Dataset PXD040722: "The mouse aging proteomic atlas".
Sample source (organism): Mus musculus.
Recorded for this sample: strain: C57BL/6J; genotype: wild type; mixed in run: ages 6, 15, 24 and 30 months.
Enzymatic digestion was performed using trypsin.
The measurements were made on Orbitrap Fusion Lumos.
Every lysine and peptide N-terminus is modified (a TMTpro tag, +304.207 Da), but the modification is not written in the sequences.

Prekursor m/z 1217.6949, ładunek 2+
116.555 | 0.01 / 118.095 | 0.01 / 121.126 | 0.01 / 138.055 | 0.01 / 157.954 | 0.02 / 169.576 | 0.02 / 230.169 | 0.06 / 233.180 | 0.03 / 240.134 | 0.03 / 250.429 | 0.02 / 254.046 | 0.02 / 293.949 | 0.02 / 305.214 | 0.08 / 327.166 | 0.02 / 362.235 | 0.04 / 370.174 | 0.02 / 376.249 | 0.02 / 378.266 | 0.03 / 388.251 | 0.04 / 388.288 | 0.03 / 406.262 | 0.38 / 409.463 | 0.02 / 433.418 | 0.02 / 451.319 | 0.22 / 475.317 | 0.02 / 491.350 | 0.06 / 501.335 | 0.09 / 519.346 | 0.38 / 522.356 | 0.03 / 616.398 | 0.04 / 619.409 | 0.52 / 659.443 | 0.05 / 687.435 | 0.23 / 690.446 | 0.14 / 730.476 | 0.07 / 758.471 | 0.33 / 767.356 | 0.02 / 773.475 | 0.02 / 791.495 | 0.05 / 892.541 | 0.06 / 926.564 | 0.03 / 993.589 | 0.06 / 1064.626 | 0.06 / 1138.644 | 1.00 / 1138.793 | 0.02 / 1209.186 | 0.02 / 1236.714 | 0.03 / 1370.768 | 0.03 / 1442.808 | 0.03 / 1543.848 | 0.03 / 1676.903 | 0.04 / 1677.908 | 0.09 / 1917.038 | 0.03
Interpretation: TLPAAPASANTAATTTAPAK (prob. 0.99)
PTMs: only the fixed ones
Molecular formula: C94[13C]14H182N24[15N]4O34
Cleavages seen: 15 of 19
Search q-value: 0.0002
Source protein: Phosphatase and actin regulator 4 (Phactr4, Q501J7)
Neutral mass: 2433.375 Da
Ion assignments:
- 240.134: PAA internal
- 305.214: intact tag
- 327.166: APAS internal
- 378.266: a1+
- 406.262: b1+
- 451.319: y1+
- 491.350: a2+
- 501.335: b2-H2O+
- 519.346: b2+
- 522.356: y2+
- 616.398: b3+
- 619.409: y3+
- 659.443: a4+
- 687.435: b4+
- 690.446: y4+
- 730.476: a5+
- 758.471: b5+
- 791.495: y5+
- 892.541: y6+
- 926.564: b7+
- 993.589: y7+
- 1064.626: y8+
- 1209.186: precursor-NH3++
- 1236.714: y10+
- 1370.768: b12+
- 1676.903: y15+